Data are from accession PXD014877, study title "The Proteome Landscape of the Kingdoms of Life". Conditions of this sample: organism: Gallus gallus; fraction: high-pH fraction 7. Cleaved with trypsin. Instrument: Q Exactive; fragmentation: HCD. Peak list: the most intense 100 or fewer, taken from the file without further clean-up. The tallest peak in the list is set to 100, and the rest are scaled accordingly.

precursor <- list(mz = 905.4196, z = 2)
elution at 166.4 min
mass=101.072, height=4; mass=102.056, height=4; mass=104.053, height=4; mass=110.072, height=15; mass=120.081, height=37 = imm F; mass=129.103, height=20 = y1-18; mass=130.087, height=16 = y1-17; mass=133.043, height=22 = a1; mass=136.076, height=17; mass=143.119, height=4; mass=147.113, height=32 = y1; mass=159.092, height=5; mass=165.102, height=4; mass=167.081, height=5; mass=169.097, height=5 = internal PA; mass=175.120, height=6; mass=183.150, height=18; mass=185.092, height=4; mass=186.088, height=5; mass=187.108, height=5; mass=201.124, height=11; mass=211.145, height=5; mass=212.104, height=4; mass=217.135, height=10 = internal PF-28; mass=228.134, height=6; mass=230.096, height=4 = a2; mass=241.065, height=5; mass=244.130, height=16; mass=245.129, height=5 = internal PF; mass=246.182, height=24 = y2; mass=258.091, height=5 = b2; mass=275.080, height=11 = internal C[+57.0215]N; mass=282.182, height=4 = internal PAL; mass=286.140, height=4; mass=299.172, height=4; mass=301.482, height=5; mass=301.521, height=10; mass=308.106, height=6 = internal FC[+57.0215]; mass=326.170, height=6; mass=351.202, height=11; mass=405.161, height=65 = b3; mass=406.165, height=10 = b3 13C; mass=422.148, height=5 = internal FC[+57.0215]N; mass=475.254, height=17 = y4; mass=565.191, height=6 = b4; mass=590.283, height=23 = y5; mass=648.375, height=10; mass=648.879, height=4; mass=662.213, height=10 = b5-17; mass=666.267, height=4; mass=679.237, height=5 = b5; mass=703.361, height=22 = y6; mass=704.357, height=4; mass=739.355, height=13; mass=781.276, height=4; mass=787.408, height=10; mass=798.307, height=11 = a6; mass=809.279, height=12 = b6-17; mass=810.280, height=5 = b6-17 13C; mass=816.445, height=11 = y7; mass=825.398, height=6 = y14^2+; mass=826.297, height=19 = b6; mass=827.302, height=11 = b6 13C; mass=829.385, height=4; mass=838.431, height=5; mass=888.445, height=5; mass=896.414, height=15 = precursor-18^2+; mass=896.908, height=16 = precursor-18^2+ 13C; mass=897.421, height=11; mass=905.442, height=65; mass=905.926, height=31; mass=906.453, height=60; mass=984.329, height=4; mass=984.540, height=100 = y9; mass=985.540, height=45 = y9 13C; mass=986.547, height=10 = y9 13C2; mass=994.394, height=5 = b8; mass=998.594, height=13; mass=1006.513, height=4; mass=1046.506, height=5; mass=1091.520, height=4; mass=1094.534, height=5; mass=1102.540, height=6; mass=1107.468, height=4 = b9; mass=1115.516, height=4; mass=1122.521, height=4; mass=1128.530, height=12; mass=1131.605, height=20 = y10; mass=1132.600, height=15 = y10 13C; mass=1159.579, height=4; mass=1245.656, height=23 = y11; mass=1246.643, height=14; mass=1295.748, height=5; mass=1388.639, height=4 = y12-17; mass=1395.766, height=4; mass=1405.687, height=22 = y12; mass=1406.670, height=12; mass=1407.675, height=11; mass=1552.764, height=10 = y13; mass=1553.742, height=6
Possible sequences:
- C[+57.0215]PFC[+57.0215]NFPALLDNDVK (confidence 99%)
Monoisotopic mass: 1808.8226 Da | Error: +1.1 ppm | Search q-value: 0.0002 | Organism: Gallus gallus | Neutral mass: 1808.825 Da | Residues whose order the peaks leave open: P7-A8, N12-D13